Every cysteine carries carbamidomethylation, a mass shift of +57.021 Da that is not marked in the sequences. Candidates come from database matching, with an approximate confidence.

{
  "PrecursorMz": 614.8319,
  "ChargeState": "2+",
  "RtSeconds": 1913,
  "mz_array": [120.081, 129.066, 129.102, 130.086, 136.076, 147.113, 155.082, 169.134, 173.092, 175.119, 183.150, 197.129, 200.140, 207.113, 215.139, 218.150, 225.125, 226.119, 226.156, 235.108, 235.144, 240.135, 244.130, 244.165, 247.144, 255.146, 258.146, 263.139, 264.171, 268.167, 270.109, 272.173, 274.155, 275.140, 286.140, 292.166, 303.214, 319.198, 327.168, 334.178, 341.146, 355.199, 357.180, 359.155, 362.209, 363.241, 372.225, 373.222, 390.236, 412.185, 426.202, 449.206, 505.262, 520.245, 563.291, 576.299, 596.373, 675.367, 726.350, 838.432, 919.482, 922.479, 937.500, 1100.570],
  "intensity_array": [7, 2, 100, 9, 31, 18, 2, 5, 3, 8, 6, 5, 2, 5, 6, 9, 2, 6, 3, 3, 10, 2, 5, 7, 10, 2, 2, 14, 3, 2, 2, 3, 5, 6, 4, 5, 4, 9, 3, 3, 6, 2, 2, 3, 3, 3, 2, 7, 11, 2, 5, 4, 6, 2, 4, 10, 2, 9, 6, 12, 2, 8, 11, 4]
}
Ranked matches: {"KYVYVADATAK": "confident, 99%"}
Modified residues: none; Formula: C57H89N13O17; Calculated monoisotopic mass: 1227.6499 Da; Precursor mass error: -0.6 ppm; Share of listed intensity explained: 66%; Bonds covered: 10 of 10; Neutral mass: 1227.649 Da
Ion assignments: 129.102 (y1-H2O); 130.086 (y1-NH3); 136.076 (immonium Y); 147.113 (y1); 200.140 (y2-H2O); 218.150 (y2); 244.130 (y5-H2O^2); 264.171 (a2); 274.155 (b2-H2O); 275.140 (b2-NH3); 286.140 (internal VAD); 292.166 (b2); 319.198 (y3); 334.178 (internal YVA); 359.155 (internal ADAT); 362.209 (internal VYV); 363.241 (a3); 372.225 (y4-H2O); 373.222 (b3-H2O); 390.236 (y4); 426.202 (internal YVY); 449.206 (internal YVAD); 505.262 (y5); 576.299 (y6); 675.367 (y7); 838.432 (y8); 919.482 (y9-H2O); 937.500 (y9); 1100.570 (y10)

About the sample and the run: The protease here was trypsin. For these measurements the instrument was Q Exactive.